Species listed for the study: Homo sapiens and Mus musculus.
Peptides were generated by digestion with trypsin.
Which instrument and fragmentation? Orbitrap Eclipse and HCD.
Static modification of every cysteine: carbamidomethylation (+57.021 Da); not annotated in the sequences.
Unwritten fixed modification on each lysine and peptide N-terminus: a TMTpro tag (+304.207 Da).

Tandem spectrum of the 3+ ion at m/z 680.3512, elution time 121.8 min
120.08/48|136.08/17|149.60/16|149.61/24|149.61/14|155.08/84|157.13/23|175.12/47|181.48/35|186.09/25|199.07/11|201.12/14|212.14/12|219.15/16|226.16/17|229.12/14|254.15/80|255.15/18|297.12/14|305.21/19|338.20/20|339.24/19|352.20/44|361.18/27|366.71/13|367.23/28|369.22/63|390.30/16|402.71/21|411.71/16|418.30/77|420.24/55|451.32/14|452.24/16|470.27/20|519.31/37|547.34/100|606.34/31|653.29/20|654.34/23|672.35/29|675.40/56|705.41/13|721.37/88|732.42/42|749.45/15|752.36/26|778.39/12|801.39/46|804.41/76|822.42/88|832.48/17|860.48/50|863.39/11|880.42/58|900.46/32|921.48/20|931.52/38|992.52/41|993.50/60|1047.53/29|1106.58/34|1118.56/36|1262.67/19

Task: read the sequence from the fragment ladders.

The precursor ion at m/z 680.3512 carries charge 3+, so its neutral mass is 2038.032 Da.

For the y series, read from the C-terminus and start from water plus a proton (19.018):
y1 175.12: +156.10 = R
y3 369.22: +194.10 = a gap that fits G + H, or P + P (order open)
y4 470.27: +101.05 = T
y ion 672.35: +202.08 = a gap that fits A + M, or T + T (order open)
y ion 801.39: +129.04 = E
y ion 900.46: +99.07 = V
y ion 1047.53: +147.07 = F
y ion 1118.56: +71.03 = A
Interval from the last y ion to the full peptide (MH+): 920.48 = a gap, not read here

Stepping through the b ions from the N-terminus, beginning from a proton (1.007):
b1 420.24: +419.23 = D with the terminal +304.21
b2 519.31: +99.07 = V
b3 606.34: +87.03 = S
b4 721.37: +115.03 = D
b5 822.42: +101.05 = T
b6 921.48: +99.06 = V
b7 992.52: +71.04 = A

Result: DVSDTVAFVE[gap 202.08]T[gap 194.10]R, incomplete where a mass is shown.

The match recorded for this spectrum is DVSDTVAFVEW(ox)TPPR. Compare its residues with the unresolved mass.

W(ox) accounts for the 202.08 gap (calc. 202.074).
PP accounts for the 194.10 gap (calc. 194.106).
Total: 2038.033 Da calculated, 2038.032 Da from the precursor.

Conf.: 0.90
Ions assigned:
120.08	imm F
175.12	y1
201.12	internal TV
229.12	internal VE
255.15	y2-NH3
305.21	intact tag
352.20	y3-NH3
369.22	y3
420.24	b1
470.27	y4
519.31	b2
606.34	b3
654.34	y5-H2O
672.35	y5
721.37	b4
752.36	y13-NH3²⁺
801.39	y6
804.41	b5-H2O
822.42	b5
900.46	y7
921.48	b6
992.52	b7
1047.53	y8
1118.56	y9